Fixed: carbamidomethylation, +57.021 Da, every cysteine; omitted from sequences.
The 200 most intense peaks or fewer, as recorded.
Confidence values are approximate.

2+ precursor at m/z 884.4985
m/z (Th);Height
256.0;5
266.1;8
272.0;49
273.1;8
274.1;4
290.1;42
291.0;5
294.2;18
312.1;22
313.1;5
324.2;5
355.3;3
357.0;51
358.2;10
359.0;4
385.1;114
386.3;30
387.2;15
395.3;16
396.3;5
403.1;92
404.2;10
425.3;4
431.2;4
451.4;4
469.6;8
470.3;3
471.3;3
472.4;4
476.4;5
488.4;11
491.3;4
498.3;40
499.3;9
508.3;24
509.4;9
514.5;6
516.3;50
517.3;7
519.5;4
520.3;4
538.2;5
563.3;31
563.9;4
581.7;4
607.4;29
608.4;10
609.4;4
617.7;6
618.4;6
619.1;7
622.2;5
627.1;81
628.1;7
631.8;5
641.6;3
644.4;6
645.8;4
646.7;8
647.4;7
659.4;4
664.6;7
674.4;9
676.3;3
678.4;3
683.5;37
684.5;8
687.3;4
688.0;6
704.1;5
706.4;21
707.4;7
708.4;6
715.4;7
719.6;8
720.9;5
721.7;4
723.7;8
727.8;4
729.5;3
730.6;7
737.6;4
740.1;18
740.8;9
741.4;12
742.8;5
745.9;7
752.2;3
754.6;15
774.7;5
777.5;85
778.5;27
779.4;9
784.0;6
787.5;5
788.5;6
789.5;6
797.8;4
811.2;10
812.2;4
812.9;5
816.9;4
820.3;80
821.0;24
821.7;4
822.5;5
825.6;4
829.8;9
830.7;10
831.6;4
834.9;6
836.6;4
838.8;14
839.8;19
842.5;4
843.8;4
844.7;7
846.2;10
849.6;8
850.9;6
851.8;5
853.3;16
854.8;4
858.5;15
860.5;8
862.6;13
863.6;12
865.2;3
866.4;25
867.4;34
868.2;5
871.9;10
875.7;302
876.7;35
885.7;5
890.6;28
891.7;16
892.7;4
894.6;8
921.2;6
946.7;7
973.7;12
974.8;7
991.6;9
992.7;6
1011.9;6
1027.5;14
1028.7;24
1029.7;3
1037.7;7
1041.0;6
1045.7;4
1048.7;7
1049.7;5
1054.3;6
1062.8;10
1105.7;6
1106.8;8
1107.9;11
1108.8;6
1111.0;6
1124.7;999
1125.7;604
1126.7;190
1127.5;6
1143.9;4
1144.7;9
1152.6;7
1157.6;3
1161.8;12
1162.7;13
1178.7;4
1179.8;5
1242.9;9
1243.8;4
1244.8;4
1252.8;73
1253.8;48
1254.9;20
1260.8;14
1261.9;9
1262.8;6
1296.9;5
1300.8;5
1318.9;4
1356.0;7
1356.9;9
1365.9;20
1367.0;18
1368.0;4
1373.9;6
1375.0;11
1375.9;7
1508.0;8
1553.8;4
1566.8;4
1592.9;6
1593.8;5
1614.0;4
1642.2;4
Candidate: ECILKPHLAVVIYGR, high
Molecular formula: C81H134N22O20S
Monoisotopic mass: 1766.9865 Da
Mass error: -2.3 ppm
From protein: Uncharacterized protein (Tb08.30K1.710, Q57TT3)
Species: Trypanosoma brucei
Assignments: b2-H2O = 272.0, b2 = 290.1, b3-H2O = 385.1, b3-H2O isotope = 386.3, b3 = 403.1, b3 isotope = 404.2, b4-H2O = 498.3, b4-H2O isotope = 499.3, y4 = 508.3, y4 isotope = 509.4, b4 = 516.3, b4 isotope = 517.3, y5 = 607.4, y5 isotope = 608.4, y11^2 = 627.1, y12^2 = 683.5, y6 = 706.4, y6 isotope = 707.4, y7 = 777.5, y7 isotope = 778.5, y14^2 = 820.3, precursor-H2O^2 = 875.7, y8 = 890.6, y8 isotope = 891.7, y10 = 1124.7, y10 isotope = 1125.7, y11 = 1252.8, y11 isotope = 1253.8, y12 = 1365.9, y12 isotope = 1367.0

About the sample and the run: The analysed material came from Trypanosoma brucei brucei TREU927. Sample conditions: strain: TREU927; material: affinity-purified mitoribosomal small subunit assembly intermediate. Proteins were cut into peptides with trypsin. Source instrument: LTQ Orbitrap Elite. Fragments were measured at unit resolution, so match them within 0.5 m/z.